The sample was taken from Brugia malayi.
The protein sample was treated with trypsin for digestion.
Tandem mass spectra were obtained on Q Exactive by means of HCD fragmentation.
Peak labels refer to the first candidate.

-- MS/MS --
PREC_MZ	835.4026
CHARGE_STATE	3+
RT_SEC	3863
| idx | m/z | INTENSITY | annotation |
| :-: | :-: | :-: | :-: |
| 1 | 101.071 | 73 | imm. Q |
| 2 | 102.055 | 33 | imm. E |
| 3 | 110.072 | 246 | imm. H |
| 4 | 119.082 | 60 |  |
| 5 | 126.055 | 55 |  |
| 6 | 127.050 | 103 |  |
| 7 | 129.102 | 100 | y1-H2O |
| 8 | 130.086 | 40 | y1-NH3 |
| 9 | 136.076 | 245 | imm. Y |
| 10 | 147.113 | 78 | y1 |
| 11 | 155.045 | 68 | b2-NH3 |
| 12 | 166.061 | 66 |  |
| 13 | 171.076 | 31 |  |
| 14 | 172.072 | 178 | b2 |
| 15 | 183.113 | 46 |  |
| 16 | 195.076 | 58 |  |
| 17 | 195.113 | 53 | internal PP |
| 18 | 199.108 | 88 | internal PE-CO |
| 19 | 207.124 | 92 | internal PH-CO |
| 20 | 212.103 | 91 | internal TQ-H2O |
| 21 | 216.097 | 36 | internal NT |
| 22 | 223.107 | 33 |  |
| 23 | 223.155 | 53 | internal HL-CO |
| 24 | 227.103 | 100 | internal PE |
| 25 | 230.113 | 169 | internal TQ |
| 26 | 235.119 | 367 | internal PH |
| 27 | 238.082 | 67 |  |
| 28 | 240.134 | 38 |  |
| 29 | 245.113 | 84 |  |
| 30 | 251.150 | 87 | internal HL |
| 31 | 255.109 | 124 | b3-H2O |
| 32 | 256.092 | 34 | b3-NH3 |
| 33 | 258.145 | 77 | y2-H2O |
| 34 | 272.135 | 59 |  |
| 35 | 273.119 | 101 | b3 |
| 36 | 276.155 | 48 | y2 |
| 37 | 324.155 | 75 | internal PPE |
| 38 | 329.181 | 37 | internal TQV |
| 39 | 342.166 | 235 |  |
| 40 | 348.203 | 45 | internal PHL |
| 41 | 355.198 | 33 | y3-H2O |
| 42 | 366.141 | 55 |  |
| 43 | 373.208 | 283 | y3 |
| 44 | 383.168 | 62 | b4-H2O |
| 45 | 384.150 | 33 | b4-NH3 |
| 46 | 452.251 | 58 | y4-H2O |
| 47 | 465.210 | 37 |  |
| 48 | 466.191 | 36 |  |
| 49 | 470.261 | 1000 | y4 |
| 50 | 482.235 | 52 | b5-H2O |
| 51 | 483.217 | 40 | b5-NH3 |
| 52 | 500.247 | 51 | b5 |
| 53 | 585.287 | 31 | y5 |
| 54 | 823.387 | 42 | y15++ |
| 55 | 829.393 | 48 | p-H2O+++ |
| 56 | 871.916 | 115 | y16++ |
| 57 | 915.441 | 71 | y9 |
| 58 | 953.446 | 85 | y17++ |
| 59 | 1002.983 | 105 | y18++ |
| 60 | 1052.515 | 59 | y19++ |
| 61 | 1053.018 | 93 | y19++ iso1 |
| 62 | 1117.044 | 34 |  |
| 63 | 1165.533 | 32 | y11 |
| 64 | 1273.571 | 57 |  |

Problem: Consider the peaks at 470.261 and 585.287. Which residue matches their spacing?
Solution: The separation is 115.026, consistent with aspartate (D) at residue mass 115.027.

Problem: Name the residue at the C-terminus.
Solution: It is lysine (K).

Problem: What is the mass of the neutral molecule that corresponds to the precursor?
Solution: The value is 2503.186 Da, the product of (m/z − 1.00728) and 3.

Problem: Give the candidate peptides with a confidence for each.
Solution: GNTQVVYPHLTESYGSSVDPPEK
Confidence in the match: very high, 99%

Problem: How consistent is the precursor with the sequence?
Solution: Calculated m/z: 835.4028; error: -0.3 ppm.